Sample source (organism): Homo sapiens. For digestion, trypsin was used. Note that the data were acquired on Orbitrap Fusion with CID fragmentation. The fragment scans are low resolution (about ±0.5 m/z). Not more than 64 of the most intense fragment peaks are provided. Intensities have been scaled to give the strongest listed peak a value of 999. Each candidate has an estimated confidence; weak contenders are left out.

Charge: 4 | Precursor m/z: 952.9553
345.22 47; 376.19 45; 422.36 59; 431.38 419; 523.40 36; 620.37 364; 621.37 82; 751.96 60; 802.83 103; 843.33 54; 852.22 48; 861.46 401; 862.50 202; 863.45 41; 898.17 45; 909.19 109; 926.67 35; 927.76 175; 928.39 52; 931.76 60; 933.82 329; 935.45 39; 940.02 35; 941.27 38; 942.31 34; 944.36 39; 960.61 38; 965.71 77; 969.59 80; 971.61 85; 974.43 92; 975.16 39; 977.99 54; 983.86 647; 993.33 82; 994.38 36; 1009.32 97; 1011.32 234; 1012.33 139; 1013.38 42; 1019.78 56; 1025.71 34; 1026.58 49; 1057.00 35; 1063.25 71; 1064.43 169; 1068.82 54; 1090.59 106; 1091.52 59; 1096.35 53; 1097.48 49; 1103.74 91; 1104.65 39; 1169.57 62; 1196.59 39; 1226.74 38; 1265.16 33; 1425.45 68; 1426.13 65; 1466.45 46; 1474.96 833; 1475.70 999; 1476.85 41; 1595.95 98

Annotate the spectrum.
376.19 -> y1, 523.40 -> y2, 620.37 -> y3, 861.46 -> y6, 431.38 -> y6++, 960.61 -> y7, 751.96 -> y12++, 802.83 -> y13++, 909.19 -> y15++, 1009.32 -> y17++, 1090.59 -> y18++, 1169.57 -> y20++, 933.82 -> y24+++, 971.61 -> y25+++, 898.17 -> b8, 1011.32 -> b9, 1103.74 -> b20++, 1474.96 -> b27++, 993.33 -> b9-H2O, 621.37 -> y3 iso1, 862.50 -> y6 iso1, 994.38 -> b9-H2O iso1, 1012.33 -> b9 iso1

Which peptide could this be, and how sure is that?
DGSC(+57.02)SVEYIPYEAGTYSLNVTYGGHQVPGSPFK(+229.16)
Match probability: 99%

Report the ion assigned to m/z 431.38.
m/z 431.38 = y6++; the last 6 residues (PGSPFK), charge 2+.

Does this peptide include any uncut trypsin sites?
None present.